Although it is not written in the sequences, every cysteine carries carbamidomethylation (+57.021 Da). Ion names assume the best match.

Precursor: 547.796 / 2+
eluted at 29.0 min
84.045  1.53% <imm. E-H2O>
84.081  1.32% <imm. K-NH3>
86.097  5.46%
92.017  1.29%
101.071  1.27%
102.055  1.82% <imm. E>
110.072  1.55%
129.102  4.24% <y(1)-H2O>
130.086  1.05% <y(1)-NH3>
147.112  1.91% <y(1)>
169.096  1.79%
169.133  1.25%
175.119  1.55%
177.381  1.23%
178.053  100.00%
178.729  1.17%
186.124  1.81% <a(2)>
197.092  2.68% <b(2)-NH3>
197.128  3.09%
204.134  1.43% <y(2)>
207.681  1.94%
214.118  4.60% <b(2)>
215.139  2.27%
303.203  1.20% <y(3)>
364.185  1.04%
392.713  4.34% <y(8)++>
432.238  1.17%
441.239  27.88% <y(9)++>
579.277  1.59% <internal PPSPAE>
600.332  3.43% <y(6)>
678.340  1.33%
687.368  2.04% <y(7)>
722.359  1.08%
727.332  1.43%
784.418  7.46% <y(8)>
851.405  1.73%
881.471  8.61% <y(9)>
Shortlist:
  VNPPSPAEVGK [99%]
Chemical formula: C48H79N13O16
Calculated mass: 1093.5768 Da
Organism: Amycolatopsis mediterranei
Order not shown by the fragments: V1-N2, P6-E8

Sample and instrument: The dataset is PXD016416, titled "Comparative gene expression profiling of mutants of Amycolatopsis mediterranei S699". The sample comes from Amycolatopsis mediterranei S699. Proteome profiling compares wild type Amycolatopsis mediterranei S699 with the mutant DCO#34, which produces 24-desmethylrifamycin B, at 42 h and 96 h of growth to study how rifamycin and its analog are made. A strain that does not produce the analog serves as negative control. The sample: material: cells. For digestion, trypsin was used. Data were collected on Q Exactive.